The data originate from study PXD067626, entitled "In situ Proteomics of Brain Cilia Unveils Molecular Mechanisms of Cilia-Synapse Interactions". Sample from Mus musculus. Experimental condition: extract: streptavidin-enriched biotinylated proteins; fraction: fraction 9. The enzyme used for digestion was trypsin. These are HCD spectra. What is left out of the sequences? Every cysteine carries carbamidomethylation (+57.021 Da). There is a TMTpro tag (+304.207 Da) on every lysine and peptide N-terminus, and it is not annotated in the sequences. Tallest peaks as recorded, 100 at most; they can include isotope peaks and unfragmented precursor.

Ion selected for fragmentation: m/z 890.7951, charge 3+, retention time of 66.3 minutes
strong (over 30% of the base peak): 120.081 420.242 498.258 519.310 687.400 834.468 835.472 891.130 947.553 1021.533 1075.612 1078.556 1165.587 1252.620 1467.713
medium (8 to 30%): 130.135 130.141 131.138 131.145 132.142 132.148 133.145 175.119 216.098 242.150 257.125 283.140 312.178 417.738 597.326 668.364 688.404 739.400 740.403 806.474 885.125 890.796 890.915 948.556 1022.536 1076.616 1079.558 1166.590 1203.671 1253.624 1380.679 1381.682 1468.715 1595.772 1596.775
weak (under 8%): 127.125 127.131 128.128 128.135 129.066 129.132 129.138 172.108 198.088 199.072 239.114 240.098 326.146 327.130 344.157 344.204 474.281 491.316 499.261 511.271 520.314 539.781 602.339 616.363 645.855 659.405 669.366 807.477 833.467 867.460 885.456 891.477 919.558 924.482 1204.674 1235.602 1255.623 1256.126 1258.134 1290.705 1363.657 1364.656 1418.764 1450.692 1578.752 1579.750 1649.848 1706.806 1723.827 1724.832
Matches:
1. DVPAFLQQSQSSGPGQAAVWHR (confident)
Modified residues: only the fixed ones | From protein: 26S proteasome non-ATPase regulatory subunit 13 (Psmd13, Q9WVJ2) | Position in protein: 3-24 | Taxon: Mus musculus | Stretches of unproven order: none
Annotated peaks: 834.47: b(5), 687.40: b(4), 519.31: b(2), 120.08: F immonium, 947.55: b(6), 1252.62: y(12), 891.13: parent 3+ iso1, 1078.56: y(10), 420.24: b(1), 1165.59: y(11), 498.26: y(3), 1021.53: y(9), 835.47: b(5) iso1, 1075.61: b(7), 1467.71: y(14), 175.12: y(1), 1253.62: y(12) iso1, 1468.72: y(14) iso1, 739.40: y(6), 948.56: b(6) iso1, 312.18: y(2), 1079.56: y(10) iso1, 1166.59: y(11) iso1, 688.40: b(4) iso1, 1022.54: y(9) iso1, 1380.68: y(13), 890.80: parent 3+, 132.15: reporter ion, 668.36: y(5), 1595.77: y(15), 133.15: reporter ion, 132.14: reporter ion, 1076.62: b(7) iso1, 806.47: a(5), 1596.78: y(15) iso1, 597.33: y(4), 1203.67: b(8), 131.14: reporter ion, 1381.68: y(13) iso1, 131.15: reporter ion, 130.14: reporter ion, 242.15: int(LQ), 216.10: int(QS), 257.13: int(QQ), 885.13: parent-NH3 3+, 130.14: reporter ion, 283.14: int(PGQ), 740.40: y(6) iso1, 520.31: b(2) iso1, 129.13: reporter ion, 885.46: parent-NH3 3+ iso1, 1363.66: y(13)-NH3, 924.48: y(8), 499.26: y(3) iso1, 1578.75: y(15)-NH3, 326.15: int(QQS-H2O), 1724.83: y(16) iso1, 1204.67: b(8) iso1, 128.14: reporter ion, 867.46: y(7), 1723.83: y(16), 511.27: y(9) 2+, 1450.69: y(14)-NH3, 659.41: a(4), 491.32: a(2), 127.13: reporter ion, 1290.71: b(9), 669.37: y(5) iso1, 128.13: reporter ion, 1579.75: y(15)-NH3 iso1, 539.78: y(10) 2+, 1706.81: y(16)-NH3, 198.09: int(QS-H2O), 919.56: a(6), 344.16: int(QQS), 1418.76: b(10), 616.36: b(3), 129.14: reporter ion, 1364.66: y(13)-NH3 iso1, 127.13: reporter ion, 807.48: a(5) iso1, 1235.60: y(12)-NH3, 1649.85: b(13)